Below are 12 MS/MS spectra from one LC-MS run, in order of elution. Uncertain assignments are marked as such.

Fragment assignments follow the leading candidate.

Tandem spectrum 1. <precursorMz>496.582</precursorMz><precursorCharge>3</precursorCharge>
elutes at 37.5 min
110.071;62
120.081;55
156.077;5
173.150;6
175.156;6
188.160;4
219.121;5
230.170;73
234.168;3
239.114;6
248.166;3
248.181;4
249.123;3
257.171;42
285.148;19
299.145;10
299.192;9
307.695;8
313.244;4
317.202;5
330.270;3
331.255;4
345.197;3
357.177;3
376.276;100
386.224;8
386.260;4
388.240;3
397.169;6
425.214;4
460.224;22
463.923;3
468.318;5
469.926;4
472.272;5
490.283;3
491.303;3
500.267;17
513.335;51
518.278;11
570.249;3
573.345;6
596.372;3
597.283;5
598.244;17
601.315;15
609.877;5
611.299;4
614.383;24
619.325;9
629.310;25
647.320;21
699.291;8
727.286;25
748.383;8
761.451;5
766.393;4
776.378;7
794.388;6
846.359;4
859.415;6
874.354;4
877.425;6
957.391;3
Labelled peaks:
y1 +K[+229.1629] 376.28
y2 +H 513.34
y2(2+) 257.17
y3 +T 614.38
y3(2+) 307.70
y4 +F 761.45
b1 +[+229.1629]-S 317.20
b3 +S[+79.9663]N 598.24
b4 +E 727.29
b5 +F 874.35
y3-H2O 596.37
b2-H3PO4 386.22
b3-H3PO4 500.27
b4-H3PO4 629.31
b5-H3PO4 776.38
b6-H3PO4 877.43
b6-H2O 957.39
a3 570.25
a4 699.29
a5 846.36
precursor-H3PO4(3+) 463.92
TH internal 239.11
FT internal 249.12
Imm-H 110.07
Imm-F 120.08
tag ion 230.17
Peptide call: [+229.1629]-SS[+79.9663]NEFTHK[+229.1629], probability 60%; or [+229.1629]-S[+79.9663]SNEFTHK[+229.1629], probability 40%

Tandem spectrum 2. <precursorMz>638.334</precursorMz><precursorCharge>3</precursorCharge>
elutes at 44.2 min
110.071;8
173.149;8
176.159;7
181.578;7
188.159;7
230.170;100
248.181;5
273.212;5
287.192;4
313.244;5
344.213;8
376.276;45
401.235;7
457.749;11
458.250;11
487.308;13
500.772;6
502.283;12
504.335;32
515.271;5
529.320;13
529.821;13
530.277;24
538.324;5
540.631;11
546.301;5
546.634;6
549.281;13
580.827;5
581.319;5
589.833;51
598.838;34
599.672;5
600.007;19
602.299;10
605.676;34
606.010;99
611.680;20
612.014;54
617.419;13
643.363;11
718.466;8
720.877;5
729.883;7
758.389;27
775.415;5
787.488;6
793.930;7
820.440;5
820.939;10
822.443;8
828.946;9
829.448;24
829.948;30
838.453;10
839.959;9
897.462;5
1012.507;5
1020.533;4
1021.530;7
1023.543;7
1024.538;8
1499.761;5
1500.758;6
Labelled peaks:
y1 +K[+229.1629] 376.28
y2 +Q 504.34
y3 +I 617.42
y4 +T 718.47
b1 +[+229.1629]-G 287.19
b2 +N 401.24
b3 +E 530.28
b4 +L 643.36
b5 +D 758.39
b6(2+) +R 457.75
y2-NH3 487.31
y5-H3PO4 787.49
y7-H3PO4(2+) 529.32
b6-NH3 897.46
b8-H3PO4(2+) 549.28
a3 502.28
precursor-H3PO4(3+) 605.68
tag ion 230.17
b6(2+) 13C 458.25
y7-H3PO4(2+) 13C 529.82
Peptide call: [+229.1629]-GNELDRNS[+79.9663]TIQK[+229.1629], probability 99%

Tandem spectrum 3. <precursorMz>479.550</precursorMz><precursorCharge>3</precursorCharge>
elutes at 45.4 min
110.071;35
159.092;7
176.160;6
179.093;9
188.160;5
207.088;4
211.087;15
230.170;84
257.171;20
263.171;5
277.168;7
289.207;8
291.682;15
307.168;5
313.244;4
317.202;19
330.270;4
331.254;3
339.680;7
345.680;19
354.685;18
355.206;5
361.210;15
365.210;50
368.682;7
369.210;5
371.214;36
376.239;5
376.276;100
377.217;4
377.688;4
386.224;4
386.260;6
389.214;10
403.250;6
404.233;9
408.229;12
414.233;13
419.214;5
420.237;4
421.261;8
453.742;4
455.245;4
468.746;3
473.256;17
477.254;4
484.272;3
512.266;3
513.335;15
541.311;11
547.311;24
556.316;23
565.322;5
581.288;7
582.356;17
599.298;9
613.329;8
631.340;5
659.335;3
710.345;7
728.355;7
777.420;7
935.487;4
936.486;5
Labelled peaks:
y1 +K[+229.1629] 376.28
y2 +H 513.34
y2(2+) 257.17
b1 +[+229.1629]-S 317.20
b2 +S 404.23
y3-H3PO4 582.36
y3-H3PO4(2+) 291.68
b2-H2O 386.22
b3-H3PO4 473.26
b4-H3PO4 659.34
a1 289.21
a2 376.24
Imm-H 110.07
Imm-W 159.09
tag ion 230.17
Peptide call: [+229.1629]-SSS[+79.9663]WS[+79.9663]HK[+229.1629], probability 80%; or [+229.1629]-SS[+79.9663]SWS[+79.9663]HK[+229.1629], probability 15%

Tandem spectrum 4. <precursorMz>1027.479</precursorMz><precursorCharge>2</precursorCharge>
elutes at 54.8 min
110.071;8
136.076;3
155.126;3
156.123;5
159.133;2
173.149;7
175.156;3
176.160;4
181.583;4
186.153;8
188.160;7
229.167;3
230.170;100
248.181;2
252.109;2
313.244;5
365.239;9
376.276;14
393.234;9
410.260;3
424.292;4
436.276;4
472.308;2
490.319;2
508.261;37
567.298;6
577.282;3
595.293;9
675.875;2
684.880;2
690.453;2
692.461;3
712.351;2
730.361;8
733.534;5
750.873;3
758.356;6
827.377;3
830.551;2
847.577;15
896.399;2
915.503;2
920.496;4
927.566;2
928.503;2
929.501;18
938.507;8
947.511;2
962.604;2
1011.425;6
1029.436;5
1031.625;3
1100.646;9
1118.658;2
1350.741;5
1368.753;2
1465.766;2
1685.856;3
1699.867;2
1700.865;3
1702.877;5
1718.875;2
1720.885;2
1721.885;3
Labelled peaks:
y1 +K[+229.1629] 376.28
y2 +K[+229.1629] 733.53
y3 +N 847.58
y4 +D 962.60
b1 +[+229.1629]-Y 393.23
b2 +D 508.26
b3 +S 595.29
b4 +Y 758.36
y3-NH3 830.55
y5-H3PO4 1031.63
b3-H2O 577.28
b5-H3PO4 827.38
a1 365.24
a3 567.30
a4 730.36
Imm-Y 136.08
tag ion 230.17
Peptide call: [+229.1629]-YDSYS[+79.9663]S[+79.9663]DNK[+229.1629]K[+229.1629], probability 95%

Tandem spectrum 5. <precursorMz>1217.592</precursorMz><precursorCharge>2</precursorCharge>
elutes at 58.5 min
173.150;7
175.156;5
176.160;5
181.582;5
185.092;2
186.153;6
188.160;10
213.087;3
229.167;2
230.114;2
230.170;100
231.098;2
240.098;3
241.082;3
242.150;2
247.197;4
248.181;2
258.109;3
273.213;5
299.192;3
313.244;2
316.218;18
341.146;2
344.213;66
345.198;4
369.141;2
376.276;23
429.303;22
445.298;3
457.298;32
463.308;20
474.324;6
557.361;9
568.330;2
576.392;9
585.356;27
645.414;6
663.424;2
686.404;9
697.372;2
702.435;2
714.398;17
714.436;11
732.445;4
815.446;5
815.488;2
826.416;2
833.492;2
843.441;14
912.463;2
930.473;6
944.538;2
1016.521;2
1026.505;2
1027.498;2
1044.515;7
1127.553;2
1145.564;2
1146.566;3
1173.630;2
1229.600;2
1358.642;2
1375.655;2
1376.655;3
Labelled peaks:
y1 +K[+229.1629] 376.28
y2 +S 463.31
y3 +L 576.39
y4 +S 663.42
b1 +[+229.1629]-N 344.21
b2 +L 457.30
b3 +Q 585.36
b4 +E 714.40
b5 +E 843.44
b6 +S 930.47
b7 +N 1044.52
b8 +T 1145.56
b10 +TE 1375.66
y2-H2O 445.30
y4-H2O 645.41
y5-H3PO4 732.45
y6-H3PO4 833.49
b3-NH3 568.33
b4-NH3 697.37
b5-NH3 826.42
b6-H2O 912.46
b7-H2O 1026.51
b7-NH3 1027.50
b8-H2O 1127.55
a1 316.22
a2 429.30
a3 557.36
a4 686.40
a5 815.45
a7 1016.52
TE-H2O internal 213.09
QT internal 230.11
TE internal 231.10
QE-H2O internal 240.10
LQ internal 242.15
QE internal 258.11
tag ion 230.17
b8 13C 1146.57
b10 13C 1376.66
Peptide call: [+229.1629]-NLQEESNTTEQTS[+79.9663]SLSK[+229.1629], probability 65%; or [+229.1629]-NLQEESNTTEQTSS[+79.9663]LSK[+229.1629], probability 25%; or [+229.1629]-NLQEESNTTEQT[+79.9663]SSLSK[+229.1629], probability 10%

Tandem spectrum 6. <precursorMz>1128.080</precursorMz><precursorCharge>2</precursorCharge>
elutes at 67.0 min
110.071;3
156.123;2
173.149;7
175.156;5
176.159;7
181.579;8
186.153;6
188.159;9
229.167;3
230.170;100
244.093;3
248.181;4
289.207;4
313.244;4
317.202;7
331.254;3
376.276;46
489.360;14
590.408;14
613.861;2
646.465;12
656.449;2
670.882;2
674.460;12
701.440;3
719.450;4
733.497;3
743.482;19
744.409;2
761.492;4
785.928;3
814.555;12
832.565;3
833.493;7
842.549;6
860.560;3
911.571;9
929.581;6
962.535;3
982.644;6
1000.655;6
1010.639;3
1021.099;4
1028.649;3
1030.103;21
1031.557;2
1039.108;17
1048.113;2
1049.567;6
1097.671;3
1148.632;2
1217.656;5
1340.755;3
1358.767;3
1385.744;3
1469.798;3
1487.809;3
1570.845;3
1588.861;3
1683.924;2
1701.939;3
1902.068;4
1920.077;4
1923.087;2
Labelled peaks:
y1 +K[+229.1629] 376.28
y2 +I 489.36
y3 +T 590.41
y4 +E 719.45
y5 +N 833.49
y6 +E 962.54
b1 +[+229.1629]-S 317.20
b2 +K[+229.1629] 674.46
b3 +S 761.49
b4 +V 860.56
y4-H2O 701.44
y7-H3PO4 1031.56
b2-H2O 656.45
b3-H2O 743.48
b4-H2O 842.55
b5-H3PO4 929.58
b6-H3PO4 1028.65
a1 289.21
a2 646.47
a3 733.50
a4 832.57
tag ion 230.17
Peptide call: [+229.1629]-SK[+229.1629]SVS[+79.9663]VS[+79.9663]ENETIK[+229.1629], probability 85%; or [+229.1629]-SK[+229.1629]S[+79.9663]VSVS[+79.9663]ENETIK[+229.1629], probability 10%; or [+229.1629]-SK[+229.1629]S[+79.9663]VS[+79.9663]VSENETIK[+229.1629], probability 5%

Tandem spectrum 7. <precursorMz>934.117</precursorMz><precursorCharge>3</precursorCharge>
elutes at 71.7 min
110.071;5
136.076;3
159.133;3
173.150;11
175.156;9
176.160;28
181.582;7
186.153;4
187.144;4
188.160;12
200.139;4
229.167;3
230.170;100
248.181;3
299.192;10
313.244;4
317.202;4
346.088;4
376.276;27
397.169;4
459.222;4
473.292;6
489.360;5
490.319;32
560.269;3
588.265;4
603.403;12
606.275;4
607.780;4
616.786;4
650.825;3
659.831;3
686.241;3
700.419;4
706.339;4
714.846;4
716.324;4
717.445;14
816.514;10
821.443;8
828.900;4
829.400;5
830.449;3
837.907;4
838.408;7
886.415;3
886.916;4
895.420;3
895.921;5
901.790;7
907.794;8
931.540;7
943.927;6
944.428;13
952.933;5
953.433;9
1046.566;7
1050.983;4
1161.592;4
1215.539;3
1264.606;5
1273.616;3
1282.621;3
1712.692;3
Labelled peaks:
y1 +K[+229.1629] 376.28
y2 +N 490.32
y3 +I 603.40
y4 +N 717.45
y5 +V 816.51
y6 +D 931.54
y7 +D 1046.57
y8 +D 1161.59
b1 +[+229.1629]-S[+79.9663] 397.17
b3 +C[+57.0215]E 686.24
y2-NH3 473.29
y4-NH3 700.42
b2-H3PO4 459.22
b3-H3PO4 588.27
b4-H3PO4 716.32
b8-H3PO4(2+) 607.78
b10-H3PO4(2+) 714.85
b12-H3PO4(2+) 828.90
b13-H3PO4(2+) 886.42
b14-H3PO4(2+) 943.93
DDD internal 346.09
tag ion 230.17
b12-H3PO4(2+) 13C 829.40
b13-H3PO4(2+) 13C 886.92
b14-H3PO4(2+) 13C 944.43
Peptide call: [+229.1629]-S[+79.9663]C[+57.0215]EQNRNNITLDDDVNINK[+229.1629], probability 85%; or [+229.1629]-SC[+57.0215]EQNRNNIT[+79.9663]LDDDVNINK[+229.1629], probability 15%

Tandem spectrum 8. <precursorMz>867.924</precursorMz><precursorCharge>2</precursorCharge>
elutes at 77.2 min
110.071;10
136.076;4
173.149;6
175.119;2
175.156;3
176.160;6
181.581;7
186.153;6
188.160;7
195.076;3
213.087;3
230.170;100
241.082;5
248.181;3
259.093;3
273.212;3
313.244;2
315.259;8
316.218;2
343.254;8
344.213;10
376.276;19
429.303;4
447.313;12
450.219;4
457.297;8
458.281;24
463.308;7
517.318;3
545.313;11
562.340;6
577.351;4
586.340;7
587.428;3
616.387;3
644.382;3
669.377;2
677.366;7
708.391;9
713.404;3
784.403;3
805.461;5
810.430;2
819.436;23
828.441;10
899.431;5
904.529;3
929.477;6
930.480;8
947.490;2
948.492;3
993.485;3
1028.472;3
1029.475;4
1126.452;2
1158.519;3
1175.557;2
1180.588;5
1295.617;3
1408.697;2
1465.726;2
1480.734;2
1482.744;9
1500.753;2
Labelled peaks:
y1 +K[+229.1629] 376.28
y2 +S 463.31
y3 +N 577.35
y4 +M 708.39
b1 +[+229.1629]-L 343.25
b2 +D 458.28
b3 +S 545.31
b4 +V 644.38
y7-H3PO4 993.49
b5-H3PO4 713.40
b7-H3PO4 929.48
a1 315.26
a3 517.32
a4 616.39
tag ion 230.17
Peptide call: [+229.1629]-LDSVS[+79.9663]TDMNSK[+229.1629], probability 75%; or [+229.1629]-LDSVST[+79.9663]DMNSK[+229.1629], probability 25%

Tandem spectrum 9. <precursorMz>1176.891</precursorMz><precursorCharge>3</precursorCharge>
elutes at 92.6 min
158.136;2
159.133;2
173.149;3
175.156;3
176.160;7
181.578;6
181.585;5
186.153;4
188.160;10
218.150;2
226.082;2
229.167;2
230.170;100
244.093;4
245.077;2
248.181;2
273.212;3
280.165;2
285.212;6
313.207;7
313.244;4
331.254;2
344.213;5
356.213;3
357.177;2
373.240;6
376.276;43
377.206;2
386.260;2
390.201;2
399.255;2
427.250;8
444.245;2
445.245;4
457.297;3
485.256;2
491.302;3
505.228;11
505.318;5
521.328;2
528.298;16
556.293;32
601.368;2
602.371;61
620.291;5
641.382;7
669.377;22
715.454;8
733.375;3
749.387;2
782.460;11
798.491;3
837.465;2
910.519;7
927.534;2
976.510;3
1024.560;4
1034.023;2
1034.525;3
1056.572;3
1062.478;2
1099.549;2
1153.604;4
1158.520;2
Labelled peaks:
y1 +K[+229.1629] 376.28
y2 +E 505.32
y3 +P 602.37
y4 +I 715.45
b1 +[+229.1629]-M[+15.9949] 377.21
b3 +NE 620.29
b4 +I 733.38
y5-H3PO4 798.49
y6-H3PO4 927.53
y7-H3PO4 1056.57
b2-CH4SO 427.25
b3-CH4SO 556.29
b4-CH4SO 669.38
b5-CH4SO 782.46
b6-CH4SO 910.52
b7-CH4SO 1024.56
b8-CH4SO 1153.60
NEI internal 357.18
tag ion 230.17
Peptide call: [+229.1629]-M[+15.9949]NEIIQNEYK[+229.1629]YDDEDEET[+79.9663]IPEK[+229.1629], probability 85%

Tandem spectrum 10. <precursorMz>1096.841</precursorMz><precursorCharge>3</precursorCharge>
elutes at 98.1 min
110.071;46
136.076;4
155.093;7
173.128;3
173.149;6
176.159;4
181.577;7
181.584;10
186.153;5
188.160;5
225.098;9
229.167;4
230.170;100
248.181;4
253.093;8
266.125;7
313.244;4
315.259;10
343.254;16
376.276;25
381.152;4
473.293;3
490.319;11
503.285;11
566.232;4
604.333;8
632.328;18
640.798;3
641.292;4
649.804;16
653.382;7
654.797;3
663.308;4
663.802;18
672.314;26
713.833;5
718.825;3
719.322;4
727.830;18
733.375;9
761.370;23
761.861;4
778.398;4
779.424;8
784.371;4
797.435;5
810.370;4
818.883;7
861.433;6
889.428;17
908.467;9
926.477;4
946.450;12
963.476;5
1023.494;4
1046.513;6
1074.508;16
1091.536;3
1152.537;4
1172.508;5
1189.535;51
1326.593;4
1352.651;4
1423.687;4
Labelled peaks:
y1 +K[+229.1629] 376.28
y2 +N 490.32
y3 +Y 653.38
b1 +[+229.1629]-L 343.25
b2 +C[+57.0215] 503.29
b3 +E 632.33
b4 +E 761.37
b5 +Q 889.43
b6 +G 946.45
b7 +Q 1074.51
b8 +D 1189.54
b9 +H 1326.59
b9(2+) 663.80
b10(2+) +Q 727.83
b11(2+) +I 784.37
y2-NH3 473.29
y5-H3PO4 779.42
y6-H3PO4 908.47
y7-H3PO4 1023.49
y8-H3PO4 1152.54
y10-H3PO4 1352.65
y11-H3PO4 1423.69
b8-NH3 1172.51
b9-H2O(2+) 654.80
b10-H2O(2+) 718.83
b10-NH3(2+) 719.32
b12-H2O(2+) 818.88
a1 315.26
a3 604.33
a4 733.38
a5 861.43
a7 1046.51
DH-CO internal 225.10
DH internal 253.09
HQ internal 266.13
QDH internal 381.15
Imm-H 110.07
Imm-Y 136.08
tag ion 230.17
Peptide call: [+229.1629]-LC[+57.0215]EEQGQDHQISIASLEDEGS[+79.9663]YNK[+229.1629], probability 40%; or [+229.1629]-LC[+57.0215]EEQGQDHQISIAS[+79.9663]LEDEGSYNK[+229.1629], probability 35%; or [+229.1629]-LC[+57.0215]EEQGQDHQIS[+79.9663]IASLEDEGSYNK[+229.1629], probability 20%

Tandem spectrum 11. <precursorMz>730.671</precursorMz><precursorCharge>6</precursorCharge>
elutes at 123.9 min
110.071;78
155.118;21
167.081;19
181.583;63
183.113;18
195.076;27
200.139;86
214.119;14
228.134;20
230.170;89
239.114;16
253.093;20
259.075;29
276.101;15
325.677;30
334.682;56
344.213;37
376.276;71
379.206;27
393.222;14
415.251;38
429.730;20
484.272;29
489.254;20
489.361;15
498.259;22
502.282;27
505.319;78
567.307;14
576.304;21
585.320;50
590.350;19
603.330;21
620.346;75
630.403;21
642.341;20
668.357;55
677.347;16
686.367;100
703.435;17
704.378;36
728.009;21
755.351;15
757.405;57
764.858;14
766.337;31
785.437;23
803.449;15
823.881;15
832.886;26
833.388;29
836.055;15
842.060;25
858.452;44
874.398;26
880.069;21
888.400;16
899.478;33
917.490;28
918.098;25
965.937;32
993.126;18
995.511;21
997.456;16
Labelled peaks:
y1 +K[+229.1629] 376.28
y2 +E 505.32
y3 +D 620.35
y4 +H 757.41
y4(2+) 379.21
y5 +T 858.45
y5(2+) 429.73
y6 +H 995.51
y6(2+) 498.26
y8(2+) +GV 576.30
b1 +[+229.1629]-N 344.21
b2 +A 415.25
b3 +S 502.28
b4 +T 603.33
b5 +T 704.38
b6 +V 803.45
b7 +N 917.49
y6-H2O(2+) 489.25
y11-H3PO4(2+) 755.35
y12-H3PO4(2+) 823.88
y13-H3PO4(2+) 888.40
b3-H2O 484.27
b4-H2O 585.32
b5-H2O 686.37
b6-H2O 785.44
b7-H2O 899.48
NI-CO internal 200.14
VN internal 214.12
NI internal 228.13
HT internal 239.11
DH internal 253.09
M[+15.9949]Q internal 276.10
Imm-H 110.07
tag ion 230.17
Peptide call: [+229.1629]-NASTTVNIEM[+15.9949]QNIDNIDHIHEHS[+79.9663]C[+57.0215]EGVHTHDEK[+229.1629], probability 85%; or [+229.1629]-NASTT[+79.9663]VNIEM[+15.9949]QNIDNIDHIHEHSC[+57.0215]EGVHTHDEK[+229.1629], probability 10%

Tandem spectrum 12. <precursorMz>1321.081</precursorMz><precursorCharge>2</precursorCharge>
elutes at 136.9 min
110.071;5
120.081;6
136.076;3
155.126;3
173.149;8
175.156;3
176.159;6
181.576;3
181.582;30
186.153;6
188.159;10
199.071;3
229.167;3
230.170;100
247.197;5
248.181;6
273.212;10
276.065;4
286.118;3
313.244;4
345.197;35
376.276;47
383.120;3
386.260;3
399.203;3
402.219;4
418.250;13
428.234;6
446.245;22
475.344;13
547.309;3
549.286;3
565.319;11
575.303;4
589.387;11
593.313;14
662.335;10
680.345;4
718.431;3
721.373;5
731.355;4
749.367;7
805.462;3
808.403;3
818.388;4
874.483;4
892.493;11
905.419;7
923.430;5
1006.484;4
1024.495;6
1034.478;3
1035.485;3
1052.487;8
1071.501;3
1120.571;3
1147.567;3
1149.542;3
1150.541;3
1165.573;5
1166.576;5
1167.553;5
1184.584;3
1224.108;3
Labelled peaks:
y1 +K[+229.1629] 376.28
y2 +V 475.34
y3 +N 589.39
y4 +E 718.43
y5 +S 805.46
y6 +S 892.49
y8 +C[+57.0215]D 1167.55
b1 +[+229.1629]-D 345.20
b2 +T 446.25
b3 +F 593.31
b4 +S 680.35
y6-H2O 874.48
y8-H2O 1149.54
b2-H2O 428.23
b3-H2O 575.30
b4-H2O 662.34
b5-H3PO4 749.37
a2 418.25
a3 565.32
C[+57.0215]D internal 276.07
Imm-F 120.08
tag ion 230.17
y8-H2O 13C 1150.54
Peptide call: [+229.1629]-DTFSS[+79.9663]SS[+79.9663]FLIC[+57.0215]DSSENVK[+229.1629], probability 35%; or [+229.1629]-DTFSS[+79.9663]S[+79.9663]SFLIC[+57.0215]DSSENVK[+229.1629], probability 35%; or [+229.1629]-DTFSSS[+79.9663]S[+79.9663]FLIC[+57.0215]DSSENVK[+229.1629], probability 15%

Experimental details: Organism(s): Plasmodium falciparum 3D7. Recorded for this sample: strain: 3D7 DiCre PP7-HA:loxP; material: schizonts (saponin-lysed parasite pellet); medium: RPMI 1640 with Albumax II in human erythrocytes; extract: SMOAC phosphopeptide enrichment, basic reversed-phase fractionation; tmt channels: vehicle (DMSO) vs rapamycin-induced PP7 disruption, 5 each; fraction: fraction 4. Digestion protease: trypsin. Instrument = Orbitrap Eclipse; fragmentation = HCD.